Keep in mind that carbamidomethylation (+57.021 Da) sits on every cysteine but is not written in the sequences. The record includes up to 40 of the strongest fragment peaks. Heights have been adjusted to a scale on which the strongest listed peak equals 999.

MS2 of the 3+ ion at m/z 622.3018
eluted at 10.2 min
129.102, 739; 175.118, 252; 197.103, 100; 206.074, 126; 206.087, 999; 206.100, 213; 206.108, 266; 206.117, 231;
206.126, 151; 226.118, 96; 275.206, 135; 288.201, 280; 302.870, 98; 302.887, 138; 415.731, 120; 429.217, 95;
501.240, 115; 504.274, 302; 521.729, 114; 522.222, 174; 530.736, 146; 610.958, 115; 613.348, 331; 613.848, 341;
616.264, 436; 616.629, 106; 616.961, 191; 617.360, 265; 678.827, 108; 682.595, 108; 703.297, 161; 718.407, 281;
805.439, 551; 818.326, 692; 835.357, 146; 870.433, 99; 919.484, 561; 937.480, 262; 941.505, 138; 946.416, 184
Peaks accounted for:
ion	m/z
y1 +R	175.118
y2 +L	288.201
y4 +SE	504.274
y5 +I	617.360
y6 +T	718.407
y7 +S	805.439
y8 +N	919.484
b5	501.240
b6 +D	616.264
b7 +S	703.297
b8 +D	818.326
b9 +K	946.416
b10^2 +N	530.736
b2-NH3	197.103
b10-H2O^2	521.729
b10-NH3^2	522.222
prec-NH3^3	616.629
prec-NH3^3 M+1	616.961
Ranking:
1) GRSEADSDKNSTISELR (prob. 99%)
Precursor error: -4.6 ppm
Intensity explained: 49%
Backbone bonds with an ion: 11 of 16
From protein: Desmoplakin (Dsp, E9Q557)
Protein's organism: Mus musculus
Order not fixed by the main ion series: G1-A5, S14-E15

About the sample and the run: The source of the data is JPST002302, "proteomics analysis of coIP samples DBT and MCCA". The sample material stems from Mus musculus. Recorded for this sample: genotype: wild type; treatment: anti-MCCA antibody pull-down. enzyme=trypsin. Mass spectrometer Q Exactive, fragmentation HCD.